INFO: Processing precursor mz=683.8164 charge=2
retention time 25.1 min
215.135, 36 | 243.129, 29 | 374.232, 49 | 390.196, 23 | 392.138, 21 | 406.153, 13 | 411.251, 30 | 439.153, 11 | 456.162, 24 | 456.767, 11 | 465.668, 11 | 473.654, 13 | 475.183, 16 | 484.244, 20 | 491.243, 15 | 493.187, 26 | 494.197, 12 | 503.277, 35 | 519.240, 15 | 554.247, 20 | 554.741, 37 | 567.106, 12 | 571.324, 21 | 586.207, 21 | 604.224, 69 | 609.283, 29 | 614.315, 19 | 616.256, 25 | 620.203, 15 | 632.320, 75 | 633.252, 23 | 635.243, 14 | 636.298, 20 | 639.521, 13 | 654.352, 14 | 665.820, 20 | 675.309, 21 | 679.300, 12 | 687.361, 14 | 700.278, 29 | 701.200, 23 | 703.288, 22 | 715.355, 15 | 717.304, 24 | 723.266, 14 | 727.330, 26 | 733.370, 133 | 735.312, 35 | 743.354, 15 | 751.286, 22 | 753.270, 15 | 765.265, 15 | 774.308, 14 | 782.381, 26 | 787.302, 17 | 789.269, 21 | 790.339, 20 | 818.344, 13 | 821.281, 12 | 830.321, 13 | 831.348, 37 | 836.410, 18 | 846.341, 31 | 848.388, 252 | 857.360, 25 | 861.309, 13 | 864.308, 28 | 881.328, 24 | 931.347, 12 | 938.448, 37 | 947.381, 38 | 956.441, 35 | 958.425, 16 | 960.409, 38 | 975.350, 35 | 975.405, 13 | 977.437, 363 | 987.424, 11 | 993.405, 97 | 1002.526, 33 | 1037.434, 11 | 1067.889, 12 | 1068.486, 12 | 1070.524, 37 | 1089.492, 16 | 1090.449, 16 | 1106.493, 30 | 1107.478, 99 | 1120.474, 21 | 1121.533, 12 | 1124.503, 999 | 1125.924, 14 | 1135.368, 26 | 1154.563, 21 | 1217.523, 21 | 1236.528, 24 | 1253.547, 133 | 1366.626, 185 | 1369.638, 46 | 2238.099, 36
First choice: LEFEDTEENKL, probability 99%
Error: -8.6 ppm
Backbone bonds with an ion: 8 of 10
Protein: ADP-ribosylation factor-like protein 2-binding protein (ARL2BP, Q9Y2Y0)
Organism: Homo sapiens
Precursor neutral mass: 1365.618 Da
Order taken from the database: N9-L11
Peak assignments: 215.14 a2, 243.13 b2, 374.23 y3, 390.20 b3, 392.14 internal-FED, 406.15 internal-EFE, 491.24 a4, 493.19 internal-FEDT, 494.20 internal-FEDT M+1, 503.28 y4, 519.24 b4, 554.25 y9-NH3^2+, 614.32 y5-H2O, 616.26 b5-H2O, 632.32 y5, 675.31 precursor-NH3^2+, 715.36 y6-H2O, 717.30 b6-H2O, 733.37 y6, 735.31 b6, 831.35 y7-NH3, 846.34 b7-H2O, 848.39 y7, 960.41 y8-NH3, 975.41 b8-H2O, 977.44 y8, 993.41 b8, 1106.49 y9-H2O, 1124.50 y9, 1217.52 b10-H2O, 1236.53 y10-NH3, 1253.55 y10, 1366.63 precursor

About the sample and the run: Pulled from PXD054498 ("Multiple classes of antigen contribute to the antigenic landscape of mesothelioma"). Origin (species): Homo sapiens. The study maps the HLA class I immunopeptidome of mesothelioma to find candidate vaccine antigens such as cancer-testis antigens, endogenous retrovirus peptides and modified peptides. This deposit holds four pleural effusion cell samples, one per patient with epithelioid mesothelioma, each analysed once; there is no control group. Sample details: material: pleural effusion cells; clinical group: epithelioid malignant pleural mesothelioma; extract: HLA class I peptides (W6/32 immunoprecipitation). Enzyme: none (no digestion step). Data were collected on Bruker Daltonics timsTOF series.